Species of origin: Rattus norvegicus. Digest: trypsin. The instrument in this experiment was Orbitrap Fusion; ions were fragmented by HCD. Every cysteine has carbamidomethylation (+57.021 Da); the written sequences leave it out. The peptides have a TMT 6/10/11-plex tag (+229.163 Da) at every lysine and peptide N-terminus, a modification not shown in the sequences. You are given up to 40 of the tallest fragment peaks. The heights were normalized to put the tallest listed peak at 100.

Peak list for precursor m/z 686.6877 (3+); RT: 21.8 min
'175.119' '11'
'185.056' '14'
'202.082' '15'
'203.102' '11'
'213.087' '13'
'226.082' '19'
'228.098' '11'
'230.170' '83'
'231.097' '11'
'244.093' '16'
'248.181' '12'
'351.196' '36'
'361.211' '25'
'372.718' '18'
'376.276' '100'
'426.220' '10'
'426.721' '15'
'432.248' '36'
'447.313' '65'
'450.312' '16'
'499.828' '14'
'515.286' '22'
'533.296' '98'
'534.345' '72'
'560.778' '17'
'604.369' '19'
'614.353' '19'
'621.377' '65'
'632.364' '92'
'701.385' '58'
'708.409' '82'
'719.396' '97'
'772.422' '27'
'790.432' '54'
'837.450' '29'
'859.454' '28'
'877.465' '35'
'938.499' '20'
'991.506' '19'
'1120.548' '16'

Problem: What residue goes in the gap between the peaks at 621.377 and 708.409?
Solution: gap=87.032; residue=serine (S); residue mass=87.032

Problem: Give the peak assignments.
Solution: 202.082: internal SN; 203.102: internal ET-CO; 213.087: internal ET-H2O; 226.082: internal NE-H2O; 230.170: cleaved tag; 231.097: internal ET; 244.093: internal NE; 361.211: b1; 376.276: y1; 432.248: b2; 447.313: y2; 515.286: b3-H2O; 533.296: b3; 534.345: y3; 604.369: a4; 614.353: b4-H2O; 621.377: y4; 632.364: b4; 701.385: b5-H2O; 708.409: y5; 719.396: b5; 772.422: b6-H2O; 790.432: b6; 837.450: y6; 859.454: b7-H2O; 877.465: b7; 938.499: y7; 991.506: b8; 1120.548: b9

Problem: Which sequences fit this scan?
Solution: MATVSASNETESSSAK [0.99]

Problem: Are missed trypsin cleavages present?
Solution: None present.

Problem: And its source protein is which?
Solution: A-kinase anchoring protein 17A (Akap17a, F1MAF2), residues 620 to 635.

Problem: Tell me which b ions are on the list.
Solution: b1, b2, b3, b4, b5, b6, b7, b8 and b9.